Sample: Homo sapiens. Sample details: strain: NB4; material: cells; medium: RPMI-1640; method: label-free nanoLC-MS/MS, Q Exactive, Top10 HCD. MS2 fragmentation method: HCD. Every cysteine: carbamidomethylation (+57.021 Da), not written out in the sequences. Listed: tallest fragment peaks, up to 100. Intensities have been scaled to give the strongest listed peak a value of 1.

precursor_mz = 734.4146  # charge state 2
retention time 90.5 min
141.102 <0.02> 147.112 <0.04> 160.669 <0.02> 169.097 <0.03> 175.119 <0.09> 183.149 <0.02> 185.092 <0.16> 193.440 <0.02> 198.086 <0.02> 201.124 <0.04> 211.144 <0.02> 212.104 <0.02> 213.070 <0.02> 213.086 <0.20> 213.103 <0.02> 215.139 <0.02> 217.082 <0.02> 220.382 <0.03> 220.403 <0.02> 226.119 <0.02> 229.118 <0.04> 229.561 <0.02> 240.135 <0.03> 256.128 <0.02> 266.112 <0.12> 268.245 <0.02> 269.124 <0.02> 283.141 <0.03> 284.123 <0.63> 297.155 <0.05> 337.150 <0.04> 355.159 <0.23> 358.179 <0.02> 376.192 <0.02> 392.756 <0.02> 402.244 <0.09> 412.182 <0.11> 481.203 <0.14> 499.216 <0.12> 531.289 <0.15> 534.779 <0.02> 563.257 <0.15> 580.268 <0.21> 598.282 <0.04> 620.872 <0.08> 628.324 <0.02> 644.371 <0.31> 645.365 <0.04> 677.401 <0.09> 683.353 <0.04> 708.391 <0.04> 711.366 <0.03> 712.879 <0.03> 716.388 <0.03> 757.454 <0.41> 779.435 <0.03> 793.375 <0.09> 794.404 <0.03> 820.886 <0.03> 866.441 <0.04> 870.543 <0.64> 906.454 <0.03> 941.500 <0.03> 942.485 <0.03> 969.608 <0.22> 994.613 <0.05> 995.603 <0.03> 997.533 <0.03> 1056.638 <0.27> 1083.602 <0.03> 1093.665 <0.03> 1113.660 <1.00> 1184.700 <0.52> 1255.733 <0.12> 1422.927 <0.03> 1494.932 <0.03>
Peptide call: N[Deamidated]PAAGSVILLENLR, probability 99%
Mass error: +3.6 ppm
Matched intensity: 79%
Cleavages seen: 11 of 13
Protein's organism: Homo sapiens
Observed mass: 1466.815 Da
Matched peaks:
| m/z | ion |
|---|---|
| 1113.66 | y10 |
| 870.54 | y7 |
| 284.12 | b3 |
| 1184.70 | y11 |
| 757.45 | y6 |
| 644.37 | y5 |
| 1056.64 | y9 |
| 355.16 | b4 |
| 969.61 | y8 |
| 580.27 | b7-H2O |
| 213.09 | b2 |
| 185.09 | a2 |
| 531.29 | y4 |
| 481.20 | b6-H2O |
| 499.22 | b6 |
| 1255.73 | y12 |
| 266.11 | b3-H2O |
| 412.18 | b5 |
| 402.24 | y3 |
| 175.12 | y1 |
| 297.16 | internal PAAG |
| 598.28 | b7 |
| 337.15 | b4-H2O |
| 169.10 | internal PA |
| 240.14 | internal PAA |
| 711.37 | b8 |
| 141.10 | internal PA-CO |
| 256.13 | a3 |